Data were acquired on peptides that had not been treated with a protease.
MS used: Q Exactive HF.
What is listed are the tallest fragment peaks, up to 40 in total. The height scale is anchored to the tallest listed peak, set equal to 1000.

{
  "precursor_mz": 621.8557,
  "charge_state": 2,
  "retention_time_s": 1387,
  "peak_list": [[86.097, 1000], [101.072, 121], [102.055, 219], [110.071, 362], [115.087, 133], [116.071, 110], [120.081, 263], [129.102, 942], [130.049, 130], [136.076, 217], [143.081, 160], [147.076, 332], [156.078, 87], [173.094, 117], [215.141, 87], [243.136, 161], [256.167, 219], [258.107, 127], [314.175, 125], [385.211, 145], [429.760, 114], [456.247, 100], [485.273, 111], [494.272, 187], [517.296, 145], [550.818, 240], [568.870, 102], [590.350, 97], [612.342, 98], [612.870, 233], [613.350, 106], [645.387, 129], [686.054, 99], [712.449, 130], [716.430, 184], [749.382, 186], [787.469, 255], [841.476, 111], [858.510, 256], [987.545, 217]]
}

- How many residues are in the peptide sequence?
  A total of 12 residues.

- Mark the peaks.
  147.076 is y1, 517.296 is y4, 645.387 is y5, 716.430 is y6, 787.469 is y7, 858.510 is y8, 429.760 is y8^2, 987.545 is y9, 494.272 is y9^2, 550.818 is y10^2, 143.081 is b2, 256.167 is b3, 385.211 is b4, 456.247 is b5, 130.049 is y1-NH3, 258.107 is y2-H2O, 841.476 is y8-NH3, 485.273 is y9-H2O^2, 115.087 is a2, 613.350 is p-NH3^2, 215.141 is int(IE-CO), 243.136 is int(IE), 86.097 is L/I immonium, 101.072 is Q immonium, 102.055 is E immonium

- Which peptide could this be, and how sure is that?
  AAIEAAAKKLEQ
Conf.: high, 99%

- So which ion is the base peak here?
  The signal at m/z 86.097 is annotated L/I immonium: the immonium ion of leucine or isoleucine.

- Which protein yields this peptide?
  Talin-1 (TLN1, Q9Y490), residues 2314 to 2325.